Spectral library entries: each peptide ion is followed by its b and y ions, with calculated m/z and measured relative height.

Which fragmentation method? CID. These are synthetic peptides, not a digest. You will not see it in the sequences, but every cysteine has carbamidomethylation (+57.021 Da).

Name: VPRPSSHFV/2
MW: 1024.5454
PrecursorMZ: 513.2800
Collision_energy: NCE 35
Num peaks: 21
197.1284 3 b2
245.1264 1 y4 2+
265.1547 129 y2
269.1608 1 b5 2+
337.1689 1 y6 2+
353.2296 25 b3
381.2063 572 b7 2+
402.2136 17 y3
415.2194 14 y7 2+
450.2823 3 b4
454.7405 999 b8 2+
463.7458 491 y8 2+
489.2456 20 y4
537.3143 13 b5
576.2776 1 y5
624.3464 45 b6
673.3304 35 y6
761.4053 376 b7
829.4315 5 y7
908.4737 3 b8
926.4843 11 y8

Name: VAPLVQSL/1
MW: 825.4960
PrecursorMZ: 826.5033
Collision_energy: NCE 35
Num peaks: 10
268.1656 4 b3
347.1925 26 y3
381.2496 46 b4
446.2609 27 y4
480.3181 180 b5
559.3450 2 y5
608.3766 218 b6
656.3978 999 y6
695.4086 176 b7
727.4349 8 y7

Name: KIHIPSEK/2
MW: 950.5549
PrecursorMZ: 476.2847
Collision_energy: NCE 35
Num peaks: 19
147.1128 54 y1
230.6237 14 y4 2+
242.1863 73 b2
276.1554 66 y2
287.1658 17 y5 2+
295.1947 28 b5 2+
355.6952 115 y6 2+
363.1874 168 y3
379.2452 24 b3
403.2320 70 b7 2+
412.2372 147 y7 2+
460.2402 175 y4
492.3293 46 b4
573.3243 17 y5
589.3820 25 b5
676.4141 86 b6
710.3832 306 y6
805.4567 83 b7
823.4672 999 y7

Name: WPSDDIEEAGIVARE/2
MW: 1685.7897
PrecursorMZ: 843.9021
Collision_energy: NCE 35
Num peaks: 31
284.1393 31 b2
304.1616 37 y2
358.2085 19 y7 2+
371.1714 41 b3
375.1987 176 y3
474.2671 418 y4
486.1983 55 b4
487.2511 21 y9 2+
587.3511 113 y5
601.2253 113 b5
601.3066 113 y11 2+
644.3726 585 y6
702.3361 24 y13 2+
714.3093 90 b6
715.4097 697 y7
750.8625 653 y14 2+
770.3755 232 b14 2+
844.4523 6 y8
972.3945 73 b8
973.4949 999 y9
1043.4316 51 b9
1086.5790 431 y10
1100.4531 32 b10
1201.6060 227 y11
1213.5371 83 b11
1312.6056 47 b12
1316.6328 191 y12
1383.6427 14 b13
1403.6649 352 y13
1500.7177 139 y14
1539.7438 4 b14

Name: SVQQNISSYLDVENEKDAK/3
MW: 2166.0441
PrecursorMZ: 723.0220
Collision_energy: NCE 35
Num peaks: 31
218.1499 24 y2
315.1663 50 b3
333.1768 6 y3
352.6823 7 y6 2+
443.2249 28 b4
461.2718 15 y4
524.2513 17 y9 2+
557.2678 33 b5
580.7933 17 y10 2+
590.3144 5 y5
670.3519 77 b6
704.3574 22 y6
705.8410 162 y12 2+
749.3570 999 y13 2+
757.3839 5 b7
805.8990 302 y14 2+
833.4000 17 y7
844.4159 3 b8
862.9205 577 y15 2+
932.4683 21 y8
1007.4792 5 b9
1040.5133 2 y18 2+
1047.4952 12 y9
1120.5634 8 b10
1160.5793 3 y10
1235.5902 4 b11
1323.6427 1 y11
1334.6587 3 b12
1463.7013 1 b13
1497.7068 3 y13
1706.7867 1 b15

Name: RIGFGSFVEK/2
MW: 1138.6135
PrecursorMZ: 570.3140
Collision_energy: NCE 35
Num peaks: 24
266.1555 1 b5 2+
270.1924 20 b2
276.1554 192 y2
305.1658 1 y5 2+
327.2139 11 b3
375.2238 128 y3
383.2057 26 b7 2+
407.2107 3 y7 2+
432.7400 21 b8 2+
435.7214 4 y8 2+
474.2823 57 b4
492.2635 13 y9 2+
497.2613 23 b9 2+
522.2922 42 y4
531.3038 42 b5
609.3243 26 y5
618.3358 145 b6
666.3457 44 y6
765.4042 595 b7
813.4141 15 y7
864.4727 999 b8
870.4356 64 y8
983.5197 97 y9
993.5153 983 b9

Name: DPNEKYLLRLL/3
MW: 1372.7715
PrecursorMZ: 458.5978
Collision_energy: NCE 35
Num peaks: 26
132.1019 16 y1
201.1472 44 y3 2+
213.0870 77 b2
245.1860 142 y2
257.6892 62 y4 2+
292.6374 23 b5 2+
314.2312 139 y5 2+
327.1299 234 b3
374.1690 74 b6 2+
395.7629 93 y6 2+
401.2871 332 y3
430.7111 530 b7 2+
487.2531 44 b8 2+
514.3712 999 y4
524.3317 74 y8 2+
565.3036 52 b9 2+
581.3531 408 y9 2+
584.2675 104 b5
621.8457 160 b10 2+
627.4552 255 y5
629.8795 58 y10 2+
747.3308 166 b6
790.5186 58 y6
860.4149 28 b7
918.6135 3 y7
1047.6561 1 y8

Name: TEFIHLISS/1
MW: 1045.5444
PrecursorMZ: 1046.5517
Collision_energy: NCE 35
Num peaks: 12
306.1660 1 y3
378.1660 13 b3
419.2500 2 y4
491.2500 15 b4
556.3090 96 y5
628.3090 186 b5
669.3930 27 y6
741.3930 802 b6
816.4614 34 y7
854.4771 999 b7
941.5091 350 b8
945.5040 2 y8

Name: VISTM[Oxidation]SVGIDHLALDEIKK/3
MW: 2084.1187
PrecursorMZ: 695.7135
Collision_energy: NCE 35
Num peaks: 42
213.1598 21 b2
259.1708 2 y4 2+
275.2078 1 y2
300.1918 9 b3
373.2263 3 y6 2+
388.2918 4 y3
401.2395 8 b4
408.7449 3 y7 2+
465.2870 3 y8 2+
517.3344 15 y4
533.8164 22 y9 2+
548.2748 13 b5
578.7870 7 b11 2+
591.3299 23 y10 2+
632.3614 18 y5
635.3069 14 b6
635.3290 14 b12 2+
670.8476 15 b13 2+
676.3826 84 y12 2+
725.9169 23 y13 2+
734.3753 14 b7
745.4454 13 y6
769.4329 70 y14 2+
784.9031 9 b15 2+
791.3968 13 b8
816.4825 21 y7
842.9506 77 y15 2+
893.4744 80 y16 2+
904.4808 5 b9
905.9664 18 b17 2+
929.5666 15 y8
936.9904 999 y17 2+
970.0139 5 b18 2+
993.5325 25 y18 2+
1019.5078 2 b10
1066.6255 9 y9
1156.5667 3 b11
1181.6525 5 y10
1294.7366 1 y11
1340.6879 1 b13
1351.7579 3 y12
1453.7720 1 b14

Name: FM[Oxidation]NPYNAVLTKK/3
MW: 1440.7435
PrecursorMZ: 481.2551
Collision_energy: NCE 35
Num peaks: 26
147.1128 11 y1
245.1734 20 y4 2+
275.2078 19 y2
295.1111 189 b2
330.2262 29 y6 2+
376.2554 107 y3
387.2476 65 y7 2+
409.1540 69 b3
468.7793 16 y8 2+
489.3395 320 y4
506.2068 102 b4
517.3057 190 y9 2+
574.3271 999 y10 2+
588.4079 202 y5
647.8448 227 y11 2+
648.3263 227 b11 2+
659.4450 135 y6
669.2701 57 b5
773.4880 122 y7
783.3130 103 b6
854.3502 125 b7
936.5513 13 y8
953.4186 24 b8
1033.6040 4 y9
1066.5027 3 b9
1167.5503 2 b10